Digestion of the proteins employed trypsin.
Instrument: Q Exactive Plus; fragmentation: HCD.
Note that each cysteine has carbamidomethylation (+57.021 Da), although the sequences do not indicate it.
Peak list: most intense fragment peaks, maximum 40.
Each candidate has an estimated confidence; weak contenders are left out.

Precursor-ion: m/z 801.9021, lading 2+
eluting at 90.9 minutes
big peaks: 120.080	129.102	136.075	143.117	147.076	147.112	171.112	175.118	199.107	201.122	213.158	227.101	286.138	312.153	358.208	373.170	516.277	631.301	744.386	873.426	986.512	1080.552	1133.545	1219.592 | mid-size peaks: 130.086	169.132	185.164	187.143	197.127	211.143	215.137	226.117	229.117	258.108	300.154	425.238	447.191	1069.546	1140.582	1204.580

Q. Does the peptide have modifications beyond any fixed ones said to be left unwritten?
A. Yes. Reportable: oxidation on M5.

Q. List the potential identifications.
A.
- LDQLM[Oxidation]IELDGTPNK	0.99

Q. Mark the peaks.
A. 147.112 -> y1 | 358.208 -> y3 | 516.277 -> y5 | 631.301 -> y6 | 744.386 -> y7 | 873.426 -> y8 | 986.512 -> y9 | 1133.545 -> y10 | 229.117 -> b2 | 129.102 -> y1-H2O | 130.086 -> y1-NH3 | 1069.546 -> y10-CH4SO | 1080.552 -> b10-CH4SO | 201.122 -> a2 | 286.138 -> int(LDG)